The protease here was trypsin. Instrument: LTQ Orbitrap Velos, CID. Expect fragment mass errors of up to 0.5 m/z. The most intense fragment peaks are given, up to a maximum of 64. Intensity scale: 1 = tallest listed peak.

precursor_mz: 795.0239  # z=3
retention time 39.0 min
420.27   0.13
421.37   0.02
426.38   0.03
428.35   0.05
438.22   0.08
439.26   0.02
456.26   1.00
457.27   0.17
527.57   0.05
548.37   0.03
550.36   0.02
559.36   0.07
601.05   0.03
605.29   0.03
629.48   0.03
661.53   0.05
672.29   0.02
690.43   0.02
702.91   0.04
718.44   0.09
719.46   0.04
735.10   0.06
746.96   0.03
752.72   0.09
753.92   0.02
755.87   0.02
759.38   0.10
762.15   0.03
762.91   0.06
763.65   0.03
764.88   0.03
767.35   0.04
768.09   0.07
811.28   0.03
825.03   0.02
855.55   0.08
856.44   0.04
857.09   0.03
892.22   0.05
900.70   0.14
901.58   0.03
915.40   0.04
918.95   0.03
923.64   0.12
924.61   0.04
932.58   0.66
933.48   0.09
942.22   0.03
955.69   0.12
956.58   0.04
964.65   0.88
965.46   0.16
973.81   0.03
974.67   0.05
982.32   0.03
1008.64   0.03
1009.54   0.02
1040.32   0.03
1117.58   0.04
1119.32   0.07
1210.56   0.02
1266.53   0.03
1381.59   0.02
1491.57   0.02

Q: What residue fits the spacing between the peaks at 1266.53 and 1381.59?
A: The step is 115.06; aspartate (D) has residue mass 115.03 and matches it.

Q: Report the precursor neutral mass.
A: M = (m/z − 1.00728) × 3 = 2382.050 Da.

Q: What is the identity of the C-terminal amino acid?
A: It is arginine (R).

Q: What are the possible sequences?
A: (itraq8)-DQGLHM(ox)DFGM(ox)ENTDPSPR, very high

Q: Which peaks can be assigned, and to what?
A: 420.27 b1 | 421.37 b1 iso1 | 428.35 b5^2+ | 456.26 y4 | 457.27 y4 iso1 | 548.37 b2 | 559.36 b7^2+ | 605.29 b3 | 661.53 b9^2+ | 672.29 y6 | 690.43 a4 | 718.44 b4 | 719.46 b4 iso1 | 735.10 b10^2+ | 855.55 b5 | 915.40 y8 | 955.69 b14-H2O^2+ | 964.65 b14^2+ | 1117.58 b7 | 1266.53 y11 | 1381.59 y12

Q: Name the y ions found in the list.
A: y4, y6, y8, y11 and y12.

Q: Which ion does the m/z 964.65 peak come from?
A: mz=964.65; ion=b14^2+; description=the first 14 residues (DQGLHMDFGMENTD), charge 2+